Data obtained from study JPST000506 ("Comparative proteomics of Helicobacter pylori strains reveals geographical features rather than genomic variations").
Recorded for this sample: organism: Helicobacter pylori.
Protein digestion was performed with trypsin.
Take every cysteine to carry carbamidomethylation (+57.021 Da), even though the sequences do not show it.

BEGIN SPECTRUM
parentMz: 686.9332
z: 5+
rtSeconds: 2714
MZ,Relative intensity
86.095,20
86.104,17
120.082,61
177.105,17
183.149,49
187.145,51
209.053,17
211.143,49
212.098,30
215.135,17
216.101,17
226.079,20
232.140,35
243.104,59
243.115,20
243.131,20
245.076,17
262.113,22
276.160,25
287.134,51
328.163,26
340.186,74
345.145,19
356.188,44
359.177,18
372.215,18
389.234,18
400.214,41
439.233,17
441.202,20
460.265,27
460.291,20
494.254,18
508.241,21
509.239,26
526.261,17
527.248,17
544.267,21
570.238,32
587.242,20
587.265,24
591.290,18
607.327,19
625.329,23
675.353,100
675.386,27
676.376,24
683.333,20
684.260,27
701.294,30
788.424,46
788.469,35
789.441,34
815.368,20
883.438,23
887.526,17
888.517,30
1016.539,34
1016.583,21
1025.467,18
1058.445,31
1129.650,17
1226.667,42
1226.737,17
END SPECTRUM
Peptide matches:
1) NQLTSVGDEGGFAPNFNNNVEPLEVISQAIEK: toss-up
Labelled peaks:
  86.095 imm(L/I)
  120.082 imm(F)
  226.079 b2-NH3
  243.104 b2
  276.160 y2
  287.134 int SQA
  340.186 int EPL
  356.188 b3
  372.215 y3-NH3
  389.234 y3
  400.214 int ISQA
  439.233 b4-H2O
  460.265 y4
  526.261 b5-H2O
  527.248 b5-NH3
  544.267 b5
  625.329 b6-H2O
  675.353 y6
  683.333 precursor-H2O^5
  701.294 int PNFNNN
  815.368 b8
  887.526 y8
  1016.539 y9
  1058.445 b11
  1129.650 y10
  1226.667 y11